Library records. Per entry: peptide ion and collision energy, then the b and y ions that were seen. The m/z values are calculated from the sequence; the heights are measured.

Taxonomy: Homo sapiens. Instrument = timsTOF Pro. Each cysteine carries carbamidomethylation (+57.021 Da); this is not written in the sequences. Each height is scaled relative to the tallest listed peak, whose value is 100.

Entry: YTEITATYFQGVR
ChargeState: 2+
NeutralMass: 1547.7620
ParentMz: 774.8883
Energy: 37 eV
mz: [394.161,870.447,1042.532,507.245,606.336,608.293,1284.658,1155.616,941.484,769.399]
intensity: [100,68,52,51,45,45,38,36,28,27]
ann: ["b3","y7","y9","b4","y5","b5","y11","y10","y8","y6"]

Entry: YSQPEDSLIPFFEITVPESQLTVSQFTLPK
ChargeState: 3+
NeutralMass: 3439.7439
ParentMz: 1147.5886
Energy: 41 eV
mz: [1033.484,379.161,605.257,1574.842,787.925,1261.183,1261.715,920.400,919.525,1020.572,733.424,820.456]
intensity: [100,94,81,69,68,67,59,51,48,48,46,27]
ann: ["b9","b3","b5","y14","y14++","y22++","y11","b8","y8","y9","y6","y7"]

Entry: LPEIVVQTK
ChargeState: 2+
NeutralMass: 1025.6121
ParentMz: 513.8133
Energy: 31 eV
mz: [687.440,574.356,475.287,340.187,779.466,453.271,248.160,816.483,913.535]
intensity: [100,75,68,66,64,63,35,19,16]
ann: ["y6","y5","y4","b3","b7","b4","y2","y7","y8"]

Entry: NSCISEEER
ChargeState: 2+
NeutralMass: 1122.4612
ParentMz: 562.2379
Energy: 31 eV
mz: [649.279,562.247,762.363,1009.425,433.204,922.393,362.113]
intensity: [100,97,88,80,66,61,45]
ann: ["y5","y4","y6","y8","y3","y7","b3"]

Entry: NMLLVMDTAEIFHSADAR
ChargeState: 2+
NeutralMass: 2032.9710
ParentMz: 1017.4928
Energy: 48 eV
mz: [472.259,702.368,656.311,359.175,246.091,571.327,916.464,1116.543,1463.658,1562.727,1045.506,817.395,803.379,1217.591,519.252,1332.618,1675.811]
intensity: [100,97,86,72,69,67,67,66,65,64,46,44,42,38,34,29,22]
ann: ["b4","b6","y6","b3","b2","b5","y8","y10","y13","y14","y9","b7","y7","y11","y5","y12","y15"]

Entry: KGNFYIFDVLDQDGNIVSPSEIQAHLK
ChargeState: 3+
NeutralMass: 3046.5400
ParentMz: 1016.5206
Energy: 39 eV
mz: [511.785,656.832,920.449,723.382,1226.605,1022.563,838.478,604.835,596.352,863.907,985.478,1084.546,610.298,925.966,1208.663,1312.657,555.301,1440.716,1321.747,1109.595,746.910,709.436]
intensity: [100,99,82,66,62,58,55,54,54,54,51,50,49,46,42,41,38,36,35,34,15,7]
ann: ["y9++","b11++","b16++","b6","b22++","y9","y7","y11++","y5","b15++","b8","b9","b5","y17++","y11","b11","y10++","b12","y12","y10","y14++","y6"]

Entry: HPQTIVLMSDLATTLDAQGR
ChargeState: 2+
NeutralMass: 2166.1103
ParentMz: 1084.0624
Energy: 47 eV
mz: [1045.564,861.442,1160.591,659.347,920.502,789.462,932.480]
intensity: [100,72,62,53,42,34,9]
ann: ["y10","y8","y11","y6","b8","b7","y9"]

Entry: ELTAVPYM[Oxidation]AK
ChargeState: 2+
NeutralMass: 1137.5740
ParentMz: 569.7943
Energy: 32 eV
mz: [896.455,625.301,724.370,795.407,365.185]
intensity: [100,97,90,78,60]
ann: ["y8","y5","y6","y7","y3"]

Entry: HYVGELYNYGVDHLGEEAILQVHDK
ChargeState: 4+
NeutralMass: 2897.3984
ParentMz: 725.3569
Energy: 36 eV
mz: [739.410,1023.963,988.445,961.984,862.409,399.199,880.452,699.346,1052.573,426.751,976.452,1019.005,852.494,851.942,923.531,802.407,586.262,400.198,498.267,1157.079,648.306,1351.722,370.208,1250.611,830.891,1080.505,1181.616,1100.537,1238.638,923.923,626.326,1139.516,457.219,301.130]
intensity: [100,51,44,44,43,42,41,38,37,35,35,34,31,31,31,31,30,29,29,28,27,25,24,23,23,22,20,18,18,15,14,13,12,7]
ann: ["y6","b18++","b17++","y17++","b7","y3","y16++","b6","y9","y7++","b8","y18++","y7","y15++","y8","y14++","b5","b3","y4","y20++","b11++","y12","y6++","b22++","b14++","b19++","y10","y19++","y11","b16++","y5","b9","b4","b2"]